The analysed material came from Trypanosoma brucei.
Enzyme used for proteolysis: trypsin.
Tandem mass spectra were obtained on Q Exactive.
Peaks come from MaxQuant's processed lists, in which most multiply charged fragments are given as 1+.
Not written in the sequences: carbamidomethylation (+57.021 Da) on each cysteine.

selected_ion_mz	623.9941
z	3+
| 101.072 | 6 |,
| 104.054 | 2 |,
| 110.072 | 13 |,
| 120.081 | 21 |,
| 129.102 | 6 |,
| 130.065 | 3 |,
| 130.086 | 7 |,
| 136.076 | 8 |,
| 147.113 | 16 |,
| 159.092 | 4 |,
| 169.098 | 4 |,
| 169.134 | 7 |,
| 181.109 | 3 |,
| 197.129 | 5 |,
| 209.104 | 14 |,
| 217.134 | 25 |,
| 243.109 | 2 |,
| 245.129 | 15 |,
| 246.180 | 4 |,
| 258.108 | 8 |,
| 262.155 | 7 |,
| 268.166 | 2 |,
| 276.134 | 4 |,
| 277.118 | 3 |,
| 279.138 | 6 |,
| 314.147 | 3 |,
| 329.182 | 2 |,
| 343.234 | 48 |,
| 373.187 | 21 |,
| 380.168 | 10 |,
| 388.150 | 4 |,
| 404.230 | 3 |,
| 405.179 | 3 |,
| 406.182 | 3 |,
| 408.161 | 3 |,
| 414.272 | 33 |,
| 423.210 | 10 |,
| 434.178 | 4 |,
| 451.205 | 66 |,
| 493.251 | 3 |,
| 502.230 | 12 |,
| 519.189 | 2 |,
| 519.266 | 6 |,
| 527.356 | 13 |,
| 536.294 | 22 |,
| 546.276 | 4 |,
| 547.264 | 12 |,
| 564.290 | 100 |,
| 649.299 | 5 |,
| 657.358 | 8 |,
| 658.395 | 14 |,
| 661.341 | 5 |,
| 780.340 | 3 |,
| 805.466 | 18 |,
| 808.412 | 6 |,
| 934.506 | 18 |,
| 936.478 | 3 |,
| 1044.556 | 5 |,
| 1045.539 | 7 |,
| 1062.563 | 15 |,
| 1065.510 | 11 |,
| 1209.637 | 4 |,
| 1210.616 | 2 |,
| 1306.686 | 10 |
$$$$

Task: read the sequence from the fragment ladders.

In neutral form, the 3+ precursor at m/z 623.9941 has a mass of 1868.960 Da.

y series, read from the C-terminus, starting from water plus a proton (19.018):
y1 147.113: +128.095 = K
y2 246.180: +99.067 = V
y3 343.234: +97.054 = P
y4 414.272: +71.038 = A
y5 527.356: +113.084 = L/I
y6 658.395: +131.039 = M
y7 805.466: +147.071 = F
y8 934.506: +129.040 = E
y9 1062.563: +128.057 = Q
y10 1209.637: +147.074 = F
y11 1306.686: +97.049 = P
Gap from the last y ion to MH+: 563.28 = a gap that this step does not resolve

b series, reading in from the N-terminus, initial value a proton (1.007):
b2 209.104: +208.097 = a gap consistent with A + H
b4 380.168: +171.064 = a gap consistent with G + N
b5 451.205: +71.037 = A
b6 564.290: +113.085 = L/I
b7 661.341: +97.051 = P
b8 808.412: +147.071 = F
b9 936.478: +128.066 = Q
b10 1065.510: +129.032 = E

What the steps support is <gap 208.097><gap 171.064>ALPFQEFMLAPVK; they leave the rest open. Leu and Ile weigh the same, so both are written L.

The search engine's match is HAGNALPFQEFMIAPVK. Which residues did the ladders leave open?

Gap 208.097 -> HA (208.096)
Gap 171.064 -> GN (171.064)
Calculated mass 1868.961 Da; observed 1868.960 Da.

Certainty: 99%
Interpreted peaks: 147.11 [y1]; 246.18 [y2]; 343.23 [y3]; 414.27 [y4]; 527.36 [y5]; 658.40 [y6]; 805.47 [y7]; 934.51 [y8]; 1062.56 [y9]; 1209.64 [y10]; 1306.69 [y11]; 209.10 [b2]; 380.17 [b4]; 451.21 [b5]; 564.29 [b6]; 661.34 [b7]; 808.41 [b8]; 936.48 [b9]; 1065.51 [b10]; 129.10 [y1-H2O]; 130.09 [y1-NH3]; 1044.56 [y9-H2O]; 1045.54 [y9-NH3]; 434.18 [b5-NH3]; 546.28 [b6-H2O]; 547.26 [b6-NH3]; 181.11 [a2]; 423.21 [a5]; 536.29 [a6]; 169.10 [internal AP]; 169.13 [internal PV-CO]; 197.13 [internal PV]; 217.13 [internal PF-CO]; 243.11 [internal AGN]; 245.13 [internal PF]; 258.11 [internal QE]; 268.17 [internal APV]; 276.13 [internal FQ]; 277.12 [internal EF]; 314.15 [internal AGNA]; 373.19 [internal PFQ]; 405.18 [internal FQE]; 408.16 [internal EFM]; 502.23 [internal PFQE]; 649.30 [internal PFQEF]; 780.34 [internal PFQEFM]; 101.07 [Q immonium]; 104.05 [M immonium]; 110.07 [H immonium]; 120.08 [F immonium]